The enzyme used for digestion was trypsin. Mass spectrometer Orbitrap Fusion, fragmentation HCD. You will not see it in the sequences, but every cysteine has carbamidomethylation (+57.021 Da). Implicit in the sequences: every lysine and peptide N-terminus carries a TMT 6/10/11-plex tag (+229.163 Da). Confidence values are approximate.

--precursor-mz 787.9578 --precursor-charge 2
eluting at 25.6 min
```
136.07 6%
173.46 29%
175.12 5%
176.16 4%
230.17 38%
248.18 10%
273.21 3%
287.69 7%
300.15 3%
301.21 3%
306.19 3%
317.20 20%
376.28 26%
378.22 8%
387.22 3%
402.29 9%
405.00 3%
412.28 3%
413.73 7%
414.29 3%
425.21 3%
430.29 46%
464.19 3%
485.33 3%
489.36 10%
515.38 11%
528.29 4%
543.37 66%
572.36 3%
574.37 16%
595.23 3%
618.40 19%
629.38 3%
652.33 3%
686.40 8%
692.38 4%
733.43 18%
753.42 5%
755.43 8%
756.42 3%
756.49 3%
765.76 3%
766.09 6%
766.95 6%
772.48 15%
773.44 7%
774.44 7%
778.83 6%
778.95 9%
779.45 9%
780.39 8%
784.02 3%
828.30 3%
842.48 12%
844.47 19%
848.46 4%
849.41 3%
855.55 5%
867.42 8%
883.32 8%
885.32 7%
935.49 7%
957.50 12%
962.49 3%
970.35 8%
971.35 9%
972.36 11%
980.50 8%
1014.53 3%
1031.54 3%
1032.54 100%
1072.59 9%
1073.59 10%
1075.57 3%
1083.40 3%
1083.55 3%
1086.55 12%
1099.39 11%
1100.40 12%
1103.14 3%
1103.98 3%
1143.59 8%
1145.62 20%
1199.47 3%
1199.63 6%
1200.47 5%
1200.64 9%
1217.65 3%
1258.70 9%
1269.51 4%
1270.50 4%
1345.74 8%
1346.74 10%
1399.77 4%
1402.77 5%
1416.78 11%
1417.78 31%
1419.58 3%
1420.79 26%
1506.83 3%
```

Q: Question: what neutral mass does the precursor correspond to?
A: Neutral mass: 1573.901 Da; formula: (m/z − 1.00728) × 2.

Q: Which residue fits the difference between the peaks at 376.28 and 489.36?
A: Gap: 113.08 | Match: leucine or isoleucine (L/I) | Residue mass: 113.08

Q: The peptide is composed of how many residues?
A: Peptide length = 10 residues.

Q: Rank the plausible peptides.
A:
- SLLPSDDELK	0.99

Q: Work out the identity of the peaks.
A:
* 230.17 = cleaved tag
* 317.20 = b1
* 376.28 = y1
* 402.29 = a2
* 412.28 = b2-H2O
* 430.29 = b2
* 489.36 = y2
* 515.38 = a3
* 543.37 = b3
* 618.40 = y3
* 733.43 = y4
* 778.95 = parent-H2O²⁺
* 779.45 = parent-H2O²⁺ M+1
* 842.48 = b6
* 848.46 = y5
* 935.49 = y6
* 957.50 = b7
* 1014.53 = y7-H2O
* 1032.54 = y7
* 1086.55 = b8
* 1145.62 = y8
* 1199.63 = b9
* 1200.64 = b9 M+1
* 1258.70 = y9